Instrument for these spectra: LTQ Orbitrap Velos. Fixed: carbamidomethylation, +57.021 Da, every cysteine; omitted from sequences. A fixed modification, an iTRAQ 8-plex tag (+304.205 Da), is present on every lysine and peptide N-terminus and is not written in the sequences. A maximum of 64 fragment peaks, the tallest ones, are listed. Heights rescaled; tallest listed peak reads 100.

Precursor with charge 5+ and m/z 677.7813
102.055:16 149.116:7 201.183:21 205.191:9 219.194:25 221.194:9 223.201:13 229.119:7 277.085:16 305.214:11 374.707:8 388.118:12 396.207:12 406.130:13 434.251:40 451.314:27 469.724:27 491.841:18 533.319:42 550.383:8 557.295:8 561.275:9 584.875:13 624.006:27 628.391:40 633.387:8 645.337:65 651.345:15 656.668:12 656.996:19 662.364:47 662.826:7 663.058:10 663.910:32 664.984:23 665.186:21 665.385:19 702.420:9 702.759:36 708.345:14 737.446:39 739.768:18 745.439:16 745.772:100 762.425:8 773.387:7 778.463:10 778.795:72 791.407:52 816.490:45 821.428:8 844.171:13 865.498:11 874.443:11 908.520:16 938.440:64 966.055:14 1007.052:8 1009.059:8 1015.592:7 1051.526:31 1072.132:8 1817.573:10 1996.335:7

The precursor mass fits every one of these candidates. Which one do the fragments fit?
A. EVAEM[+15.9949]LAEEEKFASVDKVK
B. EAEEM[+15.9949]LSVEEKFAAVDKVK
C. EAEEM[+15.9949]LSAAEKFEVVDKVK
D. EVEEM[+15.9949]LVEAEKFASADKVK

Option: D; peptide: EVEEM[+15.9949]LVEAEKFASADKVK.

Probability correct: 99%
Assigned peaks:
mz,ion
451.31,y1
550.38,y2
491.84,y3(2+)
584.88,y5(2+)
628.39,y6(2+)
663.91,y7(2+)
737.45,y8(2+)
702.76,y11(3+)
745.77,y12(3+)
778.80,y13(3+)
816.49,y14(3+)
865.50,y15(3+)
908.52,y16(3+)
434.25,b1
533.32,b2
662.36,b3
791.41,b4
938.44,b5
1051.53,b6
773.39,b4-H2O
874.44,b5-CH4SO
664.98,precursor-CH4SO(5+)
229.12,int VE
277.09,int EM[+15.9949]
388.12,int EEM[+15.9949]-H2O
406.13,int EEM[+15.9949]
633.39,int AEK
762.43,int EAEK
102.06,E immonium
305.21,whole tag
665.19,precursor-CH4SO(5+) 13C
665.39,precursor-CH4SO(5+) 13C2